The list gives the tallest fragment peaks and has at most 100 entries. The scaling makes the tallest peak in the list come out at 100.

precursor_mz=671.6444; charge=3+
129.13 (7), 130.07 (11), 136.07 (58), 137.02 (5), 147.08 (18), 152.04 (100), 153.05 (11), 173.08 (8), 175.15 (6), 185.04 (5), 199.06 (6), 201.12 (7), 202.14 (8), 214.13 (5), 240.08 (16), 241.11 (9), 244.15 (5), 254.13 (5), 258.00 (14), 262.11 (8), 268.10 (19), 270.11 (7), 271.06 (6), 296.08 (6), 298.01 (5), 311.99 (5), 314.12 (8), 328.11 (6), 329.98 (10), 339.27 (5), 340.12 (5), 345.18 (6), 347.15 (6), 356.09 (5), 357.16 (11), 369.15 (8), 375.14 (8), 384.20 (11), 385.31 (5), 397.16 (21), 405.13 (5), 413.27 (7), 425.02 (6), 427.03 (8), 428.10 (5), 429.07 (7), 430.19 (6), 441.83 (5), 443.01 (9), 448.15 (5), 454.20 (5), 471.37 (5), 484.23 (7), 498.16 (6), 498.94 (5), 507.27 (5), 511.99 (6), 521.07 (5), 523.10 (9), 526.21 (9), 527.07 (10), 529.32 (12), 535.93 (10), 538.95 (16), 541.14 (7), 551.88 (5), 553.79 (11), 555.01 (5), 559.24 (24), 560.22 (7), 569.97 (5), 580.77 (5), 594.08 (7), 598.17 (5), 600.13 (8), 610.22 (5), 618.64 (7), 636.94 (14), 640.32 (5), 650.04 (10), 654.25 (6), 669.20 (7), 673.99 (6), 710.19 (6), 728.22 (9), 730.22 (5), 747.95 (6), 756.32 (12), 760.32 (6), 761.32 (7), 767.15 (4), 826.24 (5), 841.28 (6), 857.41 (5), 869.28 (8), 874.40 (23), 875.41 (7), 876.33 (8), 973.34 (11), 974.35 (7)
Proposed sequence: SNS(+79.97)LSEQLTVNSNPDTVK
Match probability: 40%
Alternatives: S(+79.97)NSLSEQLTVNSNPDTVK - 30%; SNSLS(+79.97)EQLTVNSNPDTVK - 20%
The peaks do not settle the modification site.
Protein match: FK506-binding protein 15 (Fkbp15, Q6P9Q6) | Position in protein: 342-359 | Precursor neutral mass: 2011.911 Da
Fragment assignments for the first candidate:
136.07 b3-H3PO4++
559.24 y5+
874.40 y8+
147.08 y1+
130.07 y1-NH3+
973.34 y9+
384.20 b4-H3PO4+
728.22 b7-H3PO4+ or b13++
600.13 b6-H3PO4+
202.14 b2+
369.15 b3+
560.22 y5+ isotope
875.41 y8+ isotope
974.35 y9+ isotope
760.32 y7+
347.15 y3+
841.28 b8-H3PO4+
826.24 b7+

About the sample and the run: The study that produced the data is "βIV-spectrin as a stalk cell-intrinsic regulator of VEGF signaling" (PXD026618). organism=Mus musculus. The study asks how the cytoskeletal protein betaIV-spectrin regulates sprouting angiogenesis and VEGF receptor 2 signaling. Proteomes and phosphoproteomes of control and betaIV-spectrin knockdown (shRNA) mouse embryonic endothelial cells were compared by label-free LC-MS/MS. Data were collected on Orbitrap Fusion Lumos. MS2 resolution: low (0.5 m/z tolerance).